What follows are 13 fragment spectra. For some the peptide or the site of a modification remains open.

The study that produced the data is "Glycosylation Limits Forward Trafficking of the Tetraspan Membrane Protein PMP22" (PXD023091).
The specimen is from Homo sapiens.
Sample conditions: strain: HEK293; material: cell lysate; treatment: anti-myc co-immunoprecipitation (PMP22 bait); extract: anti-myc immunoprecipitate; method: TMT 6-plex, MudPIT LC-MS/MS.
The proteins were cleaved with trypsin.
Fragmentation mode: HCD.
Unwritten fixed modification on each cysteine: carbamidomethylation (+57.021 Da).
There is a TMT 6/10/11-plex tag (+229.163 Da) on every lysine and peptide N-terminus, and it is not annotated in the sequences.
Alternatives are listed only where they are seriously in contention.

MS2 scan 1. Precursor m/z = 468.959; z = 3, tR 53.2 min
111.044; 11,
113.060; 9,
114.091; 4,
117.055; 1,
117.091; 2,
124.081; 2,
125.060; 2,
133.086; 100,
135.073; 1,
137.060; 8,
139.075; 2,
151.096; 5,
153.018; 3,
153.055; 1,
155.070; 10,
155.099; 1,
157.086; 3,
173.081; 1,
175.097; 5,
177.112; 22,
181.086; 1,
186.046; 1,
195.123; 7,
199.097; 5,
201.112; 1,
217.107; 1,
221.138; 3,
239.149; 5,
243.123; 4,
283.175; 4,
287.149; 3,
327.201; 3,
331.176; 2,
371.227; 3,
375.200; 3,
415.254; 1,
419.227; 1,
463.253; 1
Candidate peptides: none found

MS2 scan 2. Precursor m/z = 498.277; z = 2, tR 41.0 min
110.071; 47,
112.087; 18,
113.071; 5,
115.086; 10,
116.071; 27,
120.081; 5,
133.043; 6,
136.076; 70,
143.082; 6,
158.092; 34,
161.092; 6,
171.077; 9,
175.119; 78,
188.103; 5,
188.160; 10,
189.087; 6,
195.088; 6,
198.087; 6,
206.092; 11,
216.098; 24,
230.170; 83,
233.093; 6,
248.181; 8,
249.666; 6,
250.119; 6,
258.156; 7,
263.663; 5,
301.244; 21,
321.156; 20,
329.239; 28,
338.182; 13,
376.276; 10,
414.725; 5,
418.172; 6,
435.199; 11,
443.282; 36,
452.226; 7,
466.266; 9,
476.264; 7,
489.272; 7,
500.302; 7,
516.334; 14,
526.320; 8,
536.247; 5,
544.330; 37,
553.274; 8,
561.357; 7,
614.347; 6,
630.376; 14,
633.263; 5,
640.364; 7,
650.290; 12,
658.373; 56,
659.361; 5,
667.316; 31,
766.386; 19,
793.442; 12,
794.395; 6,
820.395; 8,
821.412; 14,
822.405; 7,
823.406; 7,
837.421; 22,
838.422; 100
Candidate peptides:
1. AAAGSAYR (0.45)
2. something else (0.55)
Matched peaks:
112.087,immonium R-NH3
136.076,immonium Y
158.092,y1-NH3+
175.119,y1+
198.087,int AGS-H2O
216.098,int AGS
230.170,cleaved tag
321.156,y2-NH3+
338.182,y2+
443.282,b3+
489.272,precursor-H2O++
500.302,b4+
536.247,y5-NH3+
553.274,y5+
630.376,a6+
640.364,b6-H2O+
658.373,b6+

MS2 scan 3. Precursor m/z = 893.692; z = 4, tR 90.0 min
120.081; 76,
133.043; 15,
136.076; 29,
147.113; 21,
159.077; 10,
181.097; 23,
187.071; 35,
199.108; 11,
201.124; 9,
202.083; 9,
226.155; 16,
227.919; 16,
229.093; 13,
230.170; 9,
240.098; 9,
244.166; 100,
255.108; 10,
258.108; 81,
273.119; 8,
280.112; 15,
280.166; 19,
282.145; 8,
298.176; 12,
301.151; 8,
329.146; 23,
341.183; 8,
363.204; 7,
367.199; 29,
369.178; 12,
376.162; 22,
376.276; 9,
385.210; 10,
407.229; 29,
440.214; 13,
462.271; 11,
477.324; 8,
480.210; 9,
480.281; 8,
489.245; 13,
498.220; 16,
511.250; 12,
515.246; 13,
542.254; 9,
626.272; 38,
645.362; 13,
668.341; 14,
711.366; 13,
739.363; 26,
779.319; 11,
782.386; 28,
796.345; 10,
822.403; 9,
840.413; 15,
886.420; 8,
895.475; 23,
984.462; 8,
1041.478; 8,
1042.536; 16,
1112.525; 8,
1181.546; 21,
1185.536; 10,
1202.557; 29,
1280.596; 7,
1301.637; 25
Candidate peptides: not identified

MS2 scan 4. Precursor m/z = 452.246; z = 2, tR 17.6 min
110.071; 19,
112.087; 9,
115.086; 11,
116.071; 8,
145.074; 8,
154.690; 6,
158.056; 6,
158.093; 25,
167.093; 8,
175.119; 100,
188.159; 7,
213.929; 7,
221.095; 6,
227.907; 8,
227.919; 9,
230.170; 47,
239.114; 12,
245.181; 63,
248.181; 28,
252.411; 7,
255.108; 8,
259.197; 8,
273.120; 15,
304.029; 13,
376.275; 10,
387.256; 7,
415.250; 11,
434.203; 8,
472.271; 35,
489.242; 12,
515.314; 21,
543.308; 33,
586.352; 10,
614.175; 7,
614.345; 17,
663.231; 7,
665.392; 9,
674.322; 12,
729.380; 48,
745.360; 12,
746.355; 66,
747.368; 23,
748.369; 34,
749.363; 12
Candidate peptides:
1. GQGAADR (0.65)
2. something else (0.35)
Matched peaks:
112.087,immonium R-NH3
158.093,y1-NH3+
175.119,y1+
230.170,cleaved tag
259.197,a1+
273.120,y2-NH3+
387.256,a2+
415.250,b2+
472.271,b3+
489.242,y5+
515.314,a4+
543.308,b4+
586.352,a5+
614.345,b5+

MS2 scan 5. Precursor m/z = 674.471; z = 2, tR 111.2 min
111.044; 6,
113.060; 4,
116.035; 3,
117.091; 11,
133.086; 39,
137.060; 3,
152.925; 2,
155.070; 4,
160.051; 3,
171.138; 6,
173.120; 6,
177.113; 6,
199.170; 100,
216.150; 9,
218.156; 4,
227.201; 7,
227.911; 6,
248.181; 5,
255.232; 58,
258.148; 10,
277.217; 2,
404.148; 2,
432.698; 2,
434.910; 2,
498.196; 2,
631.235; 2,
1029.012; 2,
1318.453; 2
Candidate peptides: no reliable match

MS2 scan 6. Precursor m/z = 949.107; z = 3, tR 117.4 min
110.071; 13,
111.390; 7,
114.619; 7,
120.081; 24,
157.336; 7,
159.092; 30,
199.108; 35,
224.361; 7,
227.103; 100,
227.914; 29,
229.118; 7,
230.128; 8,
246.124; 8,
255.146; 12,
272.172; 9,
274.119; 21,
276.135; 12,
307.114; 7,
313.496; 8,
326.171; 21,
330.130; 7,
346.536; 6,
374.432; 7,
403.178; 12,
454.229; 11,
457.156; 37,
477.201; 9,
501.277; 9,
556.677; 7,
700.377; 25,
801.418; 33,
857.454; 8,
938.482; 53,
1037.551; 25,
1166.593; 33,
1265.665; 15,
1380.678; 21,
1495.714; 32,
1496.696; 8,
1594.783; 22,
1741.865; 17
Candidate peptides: no confident match

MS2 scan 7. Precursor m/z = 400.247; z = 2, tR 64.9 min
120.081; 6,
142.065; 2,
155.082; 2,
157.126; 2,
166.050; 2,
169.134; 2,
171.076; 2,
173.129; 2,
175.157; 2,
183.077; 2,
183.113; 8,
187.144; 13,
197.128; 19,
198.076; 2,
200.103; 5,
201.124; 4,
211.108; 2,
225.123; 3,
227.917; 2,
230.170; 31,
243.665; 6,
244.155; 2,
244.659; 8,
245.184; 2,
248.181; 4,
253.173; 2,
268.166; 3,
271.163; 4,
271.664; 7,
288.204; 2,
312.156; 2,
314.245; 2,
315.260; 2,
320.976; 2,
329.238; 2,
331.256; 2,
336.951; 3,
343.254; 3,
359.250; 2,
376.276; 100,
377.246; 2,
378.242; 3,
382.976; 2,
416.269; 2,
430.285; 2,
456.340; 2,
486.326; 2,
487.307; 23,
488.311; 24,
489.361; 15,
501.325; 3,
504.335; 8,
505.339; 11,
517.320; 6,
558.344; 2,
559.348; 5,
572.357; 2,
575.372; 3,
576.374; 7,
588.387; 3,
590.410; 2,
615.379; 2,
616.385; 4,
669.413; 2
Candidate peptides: unidentified

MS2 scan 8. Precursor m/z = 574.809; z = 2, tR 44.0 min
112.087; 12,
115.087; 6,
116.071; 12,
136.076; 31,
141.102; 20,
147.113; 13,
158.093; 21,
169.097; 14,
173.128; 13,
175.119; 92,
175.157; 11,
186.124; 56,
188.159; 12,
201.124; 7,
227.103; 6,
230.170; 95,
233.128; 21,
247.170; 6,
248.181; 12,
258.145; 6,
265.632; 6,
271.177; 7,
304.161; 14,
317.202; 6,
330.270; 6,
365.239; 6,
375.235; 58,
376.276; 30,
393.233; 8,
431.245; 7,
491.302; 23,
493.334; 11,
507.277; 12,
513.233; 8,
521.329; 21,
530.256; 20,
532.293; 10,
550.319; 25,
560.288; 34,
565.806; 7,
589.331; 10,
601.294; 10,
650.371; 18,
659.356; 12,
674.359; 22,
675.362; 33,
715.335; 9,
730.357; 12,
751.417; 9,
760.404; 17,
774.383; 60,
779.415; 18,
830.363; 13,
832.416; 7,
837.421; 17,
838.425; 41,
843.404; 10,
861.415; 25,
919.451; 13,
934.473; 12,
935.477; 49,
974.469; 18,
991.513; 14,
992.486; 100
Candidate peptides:
1. PWCTSLR (0.15)
2. SDASPSSIR (0.15)
3. something else (0.70)
More than one sequence is compatible with the scan.
Matched peaks for the leading candidate:
112.087,immonium R-NH3
158.093,y1-NH3+
175.119,y1+
230.170,cleaved tag
271.177,y2-NH3+
375.235,y3+
565.806,precursor-H2O++
774.383,b4+
843.404,b5-H2O+
861.415,b5+

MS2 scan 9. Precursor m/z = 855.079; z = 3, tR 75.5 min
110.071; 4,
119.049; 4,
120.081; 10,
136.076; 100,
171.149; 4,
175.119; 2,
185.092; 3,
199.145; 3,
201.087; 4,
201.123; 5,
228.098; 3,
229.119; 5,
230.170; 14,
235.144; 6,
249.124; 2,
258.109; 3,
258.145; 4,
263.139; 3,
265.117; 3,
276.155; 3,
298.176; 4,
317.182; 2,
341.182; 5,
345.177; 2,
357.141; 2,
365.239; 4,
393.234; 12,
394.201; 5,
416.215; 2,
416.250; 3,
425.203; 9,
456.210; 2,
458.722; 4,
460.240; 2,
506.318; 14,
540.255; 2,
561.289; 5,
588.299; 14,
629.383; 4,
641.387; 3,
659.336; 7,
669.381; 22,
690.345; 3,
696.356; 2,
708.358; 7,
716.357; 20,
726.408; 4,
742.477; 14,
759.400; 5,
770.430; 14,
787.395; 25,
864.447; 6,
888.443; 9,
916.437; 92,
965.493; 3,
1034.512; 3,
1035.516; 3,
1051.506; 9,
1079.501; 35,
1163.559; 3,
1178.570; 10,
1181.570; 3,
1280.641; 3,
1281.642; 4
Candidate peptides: unidentified

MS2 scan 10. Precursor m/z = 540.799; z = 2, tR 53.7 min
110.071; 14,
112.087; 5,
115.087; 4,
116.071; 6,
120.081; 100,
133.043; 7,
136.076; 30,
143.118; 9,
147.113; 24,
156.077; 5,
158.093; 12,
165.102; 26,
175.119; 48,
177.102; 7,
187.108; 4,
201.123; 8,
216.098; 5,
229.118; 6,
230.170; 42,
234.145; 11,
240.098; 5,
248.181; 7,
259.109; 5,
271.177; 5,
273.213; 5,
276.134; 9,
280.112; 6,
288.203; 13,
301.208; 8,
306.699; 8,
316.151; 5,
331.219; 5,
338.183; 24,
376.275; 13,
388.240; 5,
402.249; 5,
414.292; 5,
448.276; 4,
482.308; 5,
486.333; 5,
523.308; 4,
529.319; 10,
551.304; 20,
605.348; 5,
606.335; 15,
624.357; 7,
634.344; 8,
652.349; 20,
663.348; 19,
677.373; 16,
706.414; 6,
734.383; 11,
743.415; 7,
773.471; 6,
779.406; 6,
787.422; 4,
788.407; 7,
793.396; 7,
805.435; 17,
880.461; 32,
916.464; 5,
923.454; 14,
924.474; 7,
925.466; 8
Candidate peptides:
1. ALDVDYR (0.65)
2. something else (0.35)
Matched peaks:
112.087,immonium R-NH3
136.076,immonium Y
158.093,y1-NH3+
175.119,y1+
230.170,cleaved tag
273.213,a1+
301.208,b1+
338.183,y2+
414.292,b2+
529.319,b3+
743.415,b5+

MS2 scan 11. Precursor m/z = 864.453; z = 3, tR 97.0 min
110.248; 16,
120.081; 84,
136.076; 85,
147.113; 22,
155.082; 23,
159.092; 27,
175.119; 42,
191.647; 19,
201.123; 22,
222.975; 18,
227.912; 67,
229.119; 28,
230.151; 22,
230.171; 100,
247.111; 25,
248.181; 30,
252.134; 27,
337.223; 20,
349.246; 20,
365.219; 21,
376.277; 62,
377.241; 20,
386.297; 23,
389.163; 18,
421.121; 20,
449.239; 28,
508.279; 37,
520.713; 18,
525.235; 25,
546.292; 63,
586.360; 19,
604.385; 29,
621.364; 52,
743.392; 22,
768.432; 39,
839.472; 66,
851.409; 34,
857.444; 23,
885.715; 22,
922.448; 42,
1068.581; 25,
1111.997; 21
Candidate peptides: unidentified

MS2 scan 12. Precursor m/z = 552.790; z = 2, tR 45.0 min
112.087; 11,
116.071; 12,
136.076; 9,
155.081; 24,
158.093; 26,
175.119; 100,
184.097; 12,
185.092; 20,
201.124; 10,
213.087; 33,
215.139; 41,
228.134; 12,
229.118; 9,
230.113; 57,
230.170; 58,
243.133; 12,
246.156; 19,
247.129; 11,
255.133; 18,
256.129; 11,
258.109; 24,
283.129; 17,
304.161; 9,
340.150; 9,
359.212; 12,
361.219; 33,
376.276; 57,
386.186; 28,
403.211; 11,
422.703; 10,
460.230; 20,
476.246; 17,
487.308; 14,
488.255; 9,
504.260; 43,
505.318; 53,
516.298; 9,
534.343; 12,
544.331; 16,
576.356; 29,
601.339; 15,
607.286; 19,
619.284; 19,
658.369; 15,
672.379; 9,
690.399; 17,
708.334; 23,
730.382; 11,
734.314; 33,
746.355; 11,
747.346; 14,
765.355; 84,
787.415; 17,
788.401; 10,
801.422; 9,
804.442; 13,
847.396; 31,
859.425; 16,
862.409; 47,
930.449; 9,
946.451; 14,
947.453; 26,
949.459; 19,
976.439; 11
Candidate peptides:
1. EELEEAR (0.75)
2. something else (0.25)
Matched peaks:
112.087,immonium R-NH3
158.093,y1-NH3+
175.119,y1+
230.170,cleaved tag
246.156,y2+
359.212,b1+
488.255,b2+
601.339,b3+
730.382,b4+
859.425,b5+

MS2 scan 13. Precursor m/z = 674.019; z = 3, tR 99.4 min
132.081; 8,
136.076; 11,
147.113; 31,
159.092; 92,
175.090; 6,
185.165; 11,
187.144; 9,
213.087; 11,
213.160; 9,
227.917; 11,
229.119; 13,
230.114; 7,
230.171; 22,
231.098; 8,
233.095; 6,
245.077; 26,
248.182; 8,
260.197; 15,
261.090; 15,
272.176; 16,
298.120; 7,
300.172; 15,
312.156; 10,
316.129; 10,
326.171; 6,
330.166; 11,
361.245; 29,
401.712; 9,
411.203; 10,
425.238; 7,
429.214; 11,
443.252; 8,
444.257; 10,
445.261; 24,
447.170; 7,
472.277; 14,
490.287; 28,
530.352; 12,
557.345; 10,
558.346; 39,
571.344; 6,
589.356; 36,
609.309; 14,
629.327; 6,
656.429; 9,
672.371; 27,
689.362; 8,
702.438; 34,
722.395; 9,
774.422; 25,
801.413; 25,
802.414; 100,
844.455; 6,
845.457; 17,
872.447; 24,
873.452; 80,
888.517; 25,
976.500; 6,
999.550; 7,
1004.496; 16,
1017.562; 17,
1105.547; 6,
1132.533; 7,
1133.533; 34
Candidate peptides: unidentified